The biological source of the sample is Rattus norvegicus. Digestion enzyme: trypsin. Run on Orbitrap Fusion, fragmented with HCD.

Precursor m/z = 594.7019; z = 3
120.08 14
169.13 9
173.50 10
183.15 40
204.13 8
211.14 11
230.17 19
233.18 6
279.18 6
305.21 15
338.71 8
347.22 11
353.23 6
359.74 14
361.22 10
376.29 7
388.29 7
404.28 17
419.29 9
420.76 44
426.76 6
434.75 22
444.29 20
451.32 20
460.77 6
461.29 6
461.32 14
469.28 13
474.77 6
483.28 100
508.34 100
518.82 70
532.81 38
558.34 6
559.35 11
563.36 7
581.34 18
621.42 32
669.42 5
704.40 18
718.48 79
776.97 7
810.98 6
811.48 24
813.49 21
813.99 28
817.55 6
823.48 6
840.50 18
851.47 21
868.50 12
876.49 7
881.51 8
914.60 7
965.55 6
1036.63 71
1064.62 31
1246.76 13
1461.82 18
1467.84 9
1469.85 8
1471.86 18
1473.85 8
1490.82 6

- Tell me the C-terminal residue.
  Lysine, written K.

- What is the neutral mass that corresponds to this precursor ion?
  Neutral mass = 3 × (m/z − 1.00728) = 1781.084 Da.

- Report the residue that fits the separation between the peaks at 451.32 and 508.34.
  With a residue mass of 57.02, glycine (G) matches the gap of 57.02.

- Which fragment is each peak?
  120.08 (immonium F), 183.15 (int PI-CO), 211.14 (int PI), 305.21 (cleaved tag), 359.74 (y4^2), 361.22 (b3^2), 434.75 (b4^2), 451.32 (y1), 461.32 (b1), 474.77 (b5-NH3^2), 483.28 (b5^2), 508.34 (y2), 532.81 (b6^2), 581.34 (b7^2), 621.42 (y3), 704.40 (b3-NH3), 718.48 (y4), 817.55 (y5), 840.50 (a4), 851.47 (b4-NH3), 868.50 (b4), 914.60 (y6), 965.55 (b5), 1036.63 (a6), 1064.62 (b6)

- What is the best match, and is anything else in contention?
  * (+304.21)-RPYFPVPIGK(+304.21) | near certain

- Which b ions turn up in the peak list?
  b1, b3, b4, b5, b6 and b7.